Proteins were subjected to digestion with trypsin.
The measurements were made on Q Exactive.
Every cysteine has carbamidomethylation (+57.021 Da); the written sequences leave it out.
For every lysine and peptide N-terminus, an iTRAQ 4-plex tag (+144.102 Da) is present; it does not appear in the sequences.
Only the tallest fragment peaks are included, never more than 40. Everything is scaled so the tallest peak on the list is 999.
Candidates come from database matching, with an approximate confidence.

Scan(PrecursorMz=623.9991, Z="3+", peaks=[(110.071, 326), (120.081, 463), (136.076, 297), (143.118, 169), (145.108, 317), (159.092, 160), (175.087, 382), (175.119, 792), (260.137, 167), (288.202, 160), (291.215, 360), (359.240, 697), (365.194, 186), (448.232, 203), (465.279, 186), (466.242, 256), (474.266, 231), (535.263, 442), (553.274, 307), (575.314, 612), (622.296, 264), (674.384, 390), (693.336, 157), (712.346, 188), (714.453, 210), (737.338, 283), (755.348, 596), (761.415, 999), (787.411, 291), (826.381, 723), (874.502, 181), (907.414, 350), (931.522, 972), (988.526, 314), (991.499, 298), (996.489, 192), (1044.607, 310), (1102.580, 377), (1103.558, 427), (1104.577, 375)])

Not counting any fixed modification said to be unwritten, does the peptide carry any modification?
Modified: yes (oxidation on W5).

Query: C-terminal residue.
Arginine, symbol R.

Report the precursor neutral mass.
1868.975 Da, where the mass equals 3 times (m/z − 1.00728).

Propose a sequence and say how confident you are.
GYTSW[+15.9949]AIGLSVTDLAR
ID confidence: probable

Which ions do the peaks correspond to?
y1 175.12, y3 359.24, y4 474.27, y5 575.31, y6 674.38, y7 761.42, y8 874.50, y9 931.52, y10 1044.61, b2 365.19, b3 466.24, b4 553.27, b5 755.35, b6 826.38, b8 996.49, b3-H2O 448.23, b4-H2O 535.26, b5-H2O 737.34, imm Y 136.08, imm W 159.09, cleaved tag 145.11

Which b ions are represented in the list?
b2, b3, b4, b5, b6 and b8.

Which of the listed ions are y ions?
y1, y3, y4, y5, y6, y7, y8, y9 and y10.